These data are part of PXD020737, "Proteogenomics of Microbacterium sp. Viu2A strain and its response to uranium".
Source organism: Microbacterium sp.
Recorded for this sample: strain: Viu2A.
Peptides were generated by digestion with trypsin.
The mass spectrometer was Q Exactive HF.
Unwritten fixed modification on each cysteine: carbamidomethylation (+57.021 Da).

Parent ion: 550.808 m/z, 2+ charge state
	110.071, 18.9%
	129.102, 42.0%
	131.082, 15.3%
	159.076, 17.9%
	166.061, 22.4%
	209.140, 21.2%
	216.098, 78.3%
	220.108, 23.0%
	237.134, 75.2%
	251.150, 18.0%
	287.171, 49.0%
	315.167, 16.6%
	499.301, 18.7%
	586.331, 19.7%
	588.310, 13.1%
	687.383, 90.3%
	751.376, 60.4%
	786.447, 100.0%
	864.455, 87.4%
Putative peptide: SAGVVTSPGGIR [very strong]
PTMs: none
Precursor neutral mass: 1099.601 Da
Residues whose order the peaks leave open: S1-A2, P8-R12
Peak assignments: 131.08 (a2); 159.08 (b2); 216.10 (b3); 287.17 (a4); 315.17 (b4); 499.30 (y5); 586.33 (y6); 687.38 (y7); 786.45 (y8)